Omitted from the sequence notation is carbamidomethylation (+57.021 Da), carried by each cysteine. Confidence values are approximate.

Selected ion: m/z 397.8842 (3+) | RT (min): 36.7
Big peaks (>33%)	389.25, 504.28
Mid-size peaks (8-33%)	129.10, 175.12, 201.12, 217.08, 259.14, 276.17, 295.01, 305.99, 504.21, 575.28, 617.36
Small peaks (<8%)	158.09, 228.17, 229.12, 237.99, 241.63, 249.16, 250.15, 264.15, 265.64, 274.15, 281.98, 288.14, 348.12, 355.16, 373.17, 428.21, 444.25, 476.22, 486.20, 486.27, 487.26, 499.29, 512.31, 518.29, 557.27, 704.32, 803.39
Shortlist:
  VKSEMIDITR	confident, 98%
Elemental formula: C50H90N14O17S
Calculated monoisotopic mass: 1190.6329 Da
Precursor error: -1.8 ppm
Explained intensity: 67%
Bond coverage: 7 of 9
Protein: Chondroitin sulfate N-acetylgalactosaminyltransferase 2 (CSGALNACT2, Q8N6G5)
Protein's organism: Homo sapiens
Marked peaks:
y1	175.12
y2	276.17
y3	389.25
y4	504.28
y5	617.36
b2	228.17
b4	444.25
b5	575.28
b7	803.39
y1-NH3	158.09
y2-NH3	259.14
y4-H2O	486.27
b5-H2O	557.27
int. ID-CO	201.12
int. SE	217.08
int. ID	229.12
int. SEM	348.12
int. KSEM	476.22

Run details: The sample was taken from Homo sapiens. Protease for the digest: trypsin. Ion dissociation was performed by HCD.